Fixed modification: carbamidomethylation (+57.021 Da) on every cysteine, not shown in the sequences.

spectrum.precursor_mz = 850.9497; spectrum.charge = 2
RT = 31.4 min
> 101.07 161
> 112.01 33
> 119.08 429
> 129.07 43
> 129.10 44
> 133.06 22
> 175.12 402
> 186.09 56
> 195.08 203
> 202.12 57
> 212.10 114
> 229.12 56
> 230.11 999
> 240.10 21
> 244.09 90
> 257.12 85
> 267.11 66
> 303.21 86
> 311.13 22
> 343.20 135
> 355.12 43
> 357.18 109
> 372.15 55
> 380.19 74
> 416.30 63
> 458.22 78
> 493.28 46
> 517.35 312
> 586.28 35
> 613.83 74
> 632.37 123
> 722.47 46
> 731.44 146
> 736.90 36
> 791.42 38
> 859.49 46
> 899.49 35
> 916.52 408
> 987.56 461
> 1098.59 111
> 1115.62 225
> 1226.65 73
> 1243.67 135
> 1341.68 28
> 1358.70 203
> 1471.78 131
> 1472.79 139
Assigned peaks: [(175.12, "y1 +R"), (303.21, "y2 +K"), (416.30, "y3 +L"), (517.35, "y4 +T"), (632.37, "y5 +D"), (731.44, "y6 +V"), (859.49, "y7 +Q"), (916.52, "y8 +G"), (987.56, "y9 +A"), (1115.62, "y10 +Q"), (1243.67, "y11 +Q"), (1358.70, "y12 +D"), (1471.78, "y13 +L"), (230.11, "b2 +TQ"), (343.20, "b3 +L"), (458.22, "b4 +D"), (586.28, "b5 +Q"), (899.49, "y8-NH3"), (1098.59, "y10-NH3"), (1226.65, "y11-NH3"), (613.83, "y11-NH3++"), (1341.68, "y12-NH3"), (791.42, "y14-H2O++"), (212.10, "b2-H2O"), (202.12, "a2"), (129.07, "int(AG)"), (186.09, "int(GQ)"), (229.12, "int(LD)"), (244.09, "int(DQ)"), (257.12, "int(QQ)"), (357.18, "int(QLD)"), (372.15, "int(DQQ)"), (101.07, "Imm-Q"), (1472.79, "y13 13C")]
Proposed sequence: TQLDQQAGQVDTLKR (high)
Mods: none | Molecular formula: C70H121N23O26 | Monoisotopic mass: 1699.8853 Da | Protein match: Membrane-associated 30 kD protein-like (Synpcc7942_0794, Q31Q43) | Protein positions: 106-120 | Order taken from the database: T1-Q2

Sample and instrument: The analysed material came from Synechococcus elongatus PCC 7942 = FACHB-805. The sample: strain: PCC 7942; material: isolated thylakoid membranes; genotype: wild type; medium: BG11; treatment: growth light (40 µmol photons m-2 s-1); time: 14 days. Proteolysis: trypsin. Which instrument? Q Exactive.